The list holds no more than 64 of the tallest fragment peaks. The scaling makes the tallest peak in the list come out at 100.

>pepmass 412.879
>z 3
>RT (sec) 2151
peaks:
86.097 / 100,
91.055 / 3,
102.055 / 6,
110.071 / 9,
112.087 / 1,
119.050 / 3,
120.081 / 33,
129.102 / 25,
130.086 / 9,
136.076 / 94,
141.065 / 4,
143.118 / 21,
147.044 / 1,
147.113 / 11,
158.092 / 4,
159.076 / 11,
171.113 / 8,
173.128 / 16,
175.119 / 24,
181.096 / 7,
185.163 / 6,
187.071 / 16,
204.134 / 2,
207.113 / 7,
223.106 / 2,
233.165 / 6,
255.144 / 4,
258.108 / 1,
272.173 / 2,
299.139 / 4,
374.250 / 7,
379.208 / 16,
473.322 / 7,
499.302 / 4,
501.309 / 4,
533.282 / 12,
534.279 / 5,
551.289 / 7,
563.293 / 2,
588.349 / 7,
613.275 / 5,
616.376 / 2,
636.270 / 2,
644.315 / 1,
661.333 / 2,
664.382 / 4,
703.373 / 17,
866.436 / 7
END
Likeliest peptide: LGEAYDDVAKR (confidence 99%)
Matched intensity: 60%
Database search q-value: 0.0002
Precursor neutral mass: 1235.615 Da
Order taken from the database: L1-G2, E3-A4, A9-K10
Peak assignments: imm(L/I) = 86.097; imm(Y) = 136.076; y1 = 175.119; a2 = 143.118; y6 = 703.373; internal GE = 187.071; internal GE-CO = 159.076; b2 = 171.113; y4 = 473.322; y3 = 374.250; y5 = 588.349; y7 = 866.436; imm(E) = 102.055; y1-NH3 = 158.092; internal GEA = 258.108; imm(R-NH3) = 112.087

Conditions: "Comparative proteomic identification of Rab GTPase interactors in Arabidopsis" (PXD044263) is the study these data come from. This sample is of Arabidopsis thaliana origin. Recorded for this sample: strain: Col-0; material: roots; treatment: naphthyl acetic acid; dose: 5 µM; time: 3 days after treatment (17 days growth); medium: 0.3x Murashige and Skoog, 1% sucrose, liquid; extract: anti-GFP co-immunoprecipitation of crosslinked microsomes. The proteins had been digested by trypsin. Data were collected on Q Exactive.